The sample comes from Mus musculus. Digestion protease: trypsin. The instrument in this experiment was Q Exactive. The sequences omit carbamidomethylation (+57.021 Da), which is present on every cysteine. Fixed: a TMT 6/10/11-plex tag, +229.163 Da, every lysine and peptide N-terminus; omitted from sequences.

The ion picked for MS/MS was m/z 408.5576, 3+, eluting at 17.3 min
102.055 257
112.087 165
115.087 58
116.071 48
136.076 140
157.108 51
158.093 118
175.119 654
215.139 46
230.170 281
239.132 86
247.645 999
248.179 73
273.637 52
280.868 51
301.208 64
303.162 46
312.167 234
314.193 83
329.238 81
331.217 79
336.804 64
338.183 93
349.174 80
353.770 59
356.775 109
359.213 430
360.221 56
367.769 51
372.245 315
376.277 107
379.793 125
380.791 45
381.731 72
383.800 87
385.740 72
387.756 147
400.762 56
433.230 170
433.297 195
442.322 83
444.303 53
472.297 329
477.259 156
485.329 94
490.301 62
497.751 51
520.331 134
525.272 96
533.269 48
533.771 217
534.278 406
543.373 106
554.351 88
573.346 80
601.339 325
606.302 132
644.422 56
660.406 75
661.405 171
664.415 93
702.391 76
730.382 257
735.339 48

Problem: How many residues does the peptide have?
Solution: It contains 7 residues.

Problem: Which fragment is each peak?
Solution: 175.119 = y(1) +R, 331.217 = y(2) +R, 247.645 = y(3)++ +Y, 312.167 = y(4)++ +E, 433.230 = y(6)++ +LE, 359.213 = b(1) +E, 472.297 = b(2) +L, 601.339 = b(3) +E, 730.382 = b(4) +E, 525.272 = b(6)++ +YR, 157.108 = y(1)-H2O, 158.093 = y(1)-NH3, 314.193 = y(2)-NH3, 477.259 = y(3)-NH3, 239.132 = y(3)-NH3++, 606.302 = y(4)-NH3, 303.162 = y(4)-H2O++, 735.339 = y(5)-NH3, 444.303 = a(2), 573.346 = a(3), 702.391 = a(4), 102.055 = imm E, 112.087 = imm R-NH3, 136.076 = imm Y, 230.170 = cleaved tag

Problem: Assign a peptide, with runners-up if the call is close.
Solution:
#1 ELEEYRR, firm, 99%

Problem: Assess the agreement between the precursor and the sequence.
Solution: m/z calculated: 408.5576. Resulting error: +0.1 ppm.

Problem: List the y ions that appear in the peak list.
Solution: y1, y2, y3, y4 and y6.

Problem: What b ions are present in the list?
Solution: b1, b2, b3, b4 and b6.